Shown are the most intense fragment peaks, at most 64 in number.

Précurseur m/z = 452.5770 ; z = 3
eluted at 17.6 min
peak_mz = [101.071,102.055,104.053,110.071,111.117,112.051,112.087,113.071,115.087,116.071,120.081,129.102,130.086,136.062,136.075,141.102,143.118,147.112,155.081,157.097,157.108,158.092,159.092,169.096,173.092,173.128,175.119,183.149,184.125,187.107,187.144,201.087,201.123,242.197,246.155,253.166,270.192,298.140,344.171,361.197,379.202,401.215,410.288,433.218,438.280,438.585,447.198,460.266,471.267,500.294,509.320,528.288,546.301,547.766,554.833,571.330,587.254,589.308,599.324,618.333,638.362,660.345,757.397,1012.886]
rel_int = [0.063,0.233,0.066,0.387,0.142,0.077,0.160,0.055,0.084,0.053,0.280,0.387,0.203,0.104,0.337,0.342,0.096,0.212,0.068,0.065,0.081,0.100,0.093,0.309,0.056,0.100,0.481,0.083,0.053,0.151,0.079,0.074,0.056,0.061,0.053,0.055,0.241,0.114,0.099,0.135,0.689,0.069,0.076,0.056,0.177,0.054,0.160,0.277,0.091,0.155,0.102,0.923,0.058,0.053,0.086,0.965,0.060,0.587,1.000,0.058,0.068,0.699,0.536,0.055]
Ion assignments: {"102.06": "imm E", "112.09": "imm R-NH3", "120.08": "b2-NH3++", "141.10": "AP-CO internal", "157.11": "y1-H2O+", "158.09": "y1-NH3+", "159.09": "imm W", "169.10": "AP internal", "173.09": "AE-CO internal", "173.13": "VT-CO internal", "175.12": "y1+", "201.09": "AE internal", "201.12": "VT internal", "298.14": "PAE internal", "344.17": "y2-NH3+", "361.20": "y2+", "379.20": "y6++", "460.27": "y3+", "471.27": "b5+", "500.29": "a6+", "528.29": "b6+", "571.33": "a7+", "589.31": "y4+", "599.32": "b7+", "660.35": "y5+", "757.40": "y6+"}
Best hit: RVTGGGAPAEVWR
Estimated confidence: high, 99%
Could also be: none
PTMs: none; Formula: C59H94N20O17; Calculated mass: 1354.7106 Da; Mass error: -1.0 ppm; Bond coverage: 8 of 12; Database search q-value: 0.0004

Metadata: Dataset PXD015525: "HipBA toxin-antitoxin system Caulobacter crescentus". Sample organism: Caulobacter vibrioides NA1000. Cells lysed by pressure disruption, TCA/acetone protein precipitation, Lys-C/trypsin digestion, SCX fractionation, Fe-IMAC phosphopeptide enrichment; nano-LC C18 reversed phase, Q Exactive data-dependent MS/MS, positive mode. Recorded for this sample: strain: NA1000; material: cells; genotype: wild type; time: exponential phase; medium: PYE; extract: SCX fraction, IMAC phosphopeptide enrichment. Proteins were cut into peptides with trypsin. Instrument: Q Exactive; fragmentation: HCD.